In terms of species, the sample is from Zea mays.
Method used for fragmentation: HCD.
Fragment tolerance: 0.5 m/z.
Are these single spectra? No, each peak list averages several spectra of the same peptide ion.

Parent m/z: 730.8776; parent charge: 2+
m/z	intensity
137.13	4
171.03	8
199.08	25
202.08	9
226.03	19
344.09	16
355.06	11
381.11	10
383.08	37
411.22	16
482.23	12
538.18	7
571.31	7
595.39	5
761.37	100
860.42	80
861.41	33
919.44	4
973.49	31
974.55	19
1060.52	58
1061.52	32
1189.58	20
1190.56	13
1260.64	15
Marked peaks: y7 = 761.37, y7++ = 381.11, y8 +V = 860.42, y9 +L = 973.49, y10 +S = 1060.52, y11 +E = 1189.58, y11++ = 595.39, y12 +A = 1260.64, b4-H2O = 383.08, y8 isotope = 861.41, y9 isotope = 974.55, y10 isotope = 1061.52, y11 isotope = 1190.56
Ranking:
1. EAAESLVSLLDDAK, 90%
Formula: C62H105N15O25 | Calculated monoisotopic mass: 1459.7406 Da | Intensity explained: 77% | Backbone bonds with an ion: 6 of 13